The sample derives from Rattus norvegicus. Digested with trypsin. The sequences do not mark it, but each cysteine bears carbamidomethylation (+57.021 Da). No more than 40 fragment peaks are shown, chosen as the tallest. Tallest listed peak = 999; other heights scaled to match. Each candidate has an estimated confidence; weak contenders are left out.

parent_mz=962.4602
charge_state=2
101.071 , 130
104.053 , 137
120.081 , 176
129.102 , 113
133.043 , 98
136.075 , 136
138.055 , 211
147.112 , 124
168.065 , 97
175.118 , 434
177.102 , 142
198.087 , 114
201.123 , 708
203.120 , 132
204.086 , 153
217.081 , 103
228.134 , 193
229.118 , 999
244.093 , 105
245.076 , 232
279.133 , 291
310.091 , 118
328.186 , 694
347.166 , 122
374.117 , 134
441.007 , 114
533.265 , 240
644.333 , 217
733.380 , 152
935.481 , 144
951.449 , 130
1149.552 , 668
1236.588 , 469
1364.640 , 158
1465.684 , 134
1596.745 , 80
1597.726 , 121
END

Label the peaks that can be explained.
229.118 → b2
201.123 → a2
328.186 → b3
1149.552 → y11
1236.588 → y12
175.118 → y1
533.265 → y5
1364.640 → y13
733.380 → y7
104.053 → M immonium
1465.684 → y14
951.449 → y9
101.071 → Q immonium
347.166 → y3

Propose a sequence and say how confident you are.
* DIVMTQSPTSMSISVGDR: firm, 99%

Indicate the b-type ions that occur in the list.
b2 and b3.

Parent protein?
RCG56561 (rCG_56561, A6IA53), residues 21 to 38; number of other genes with the same peptide: 1.

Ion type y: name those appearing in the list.
y1, y3, y5, y7, y9, y11, y12, y13 and y14.

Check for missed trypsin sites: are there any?
It has none.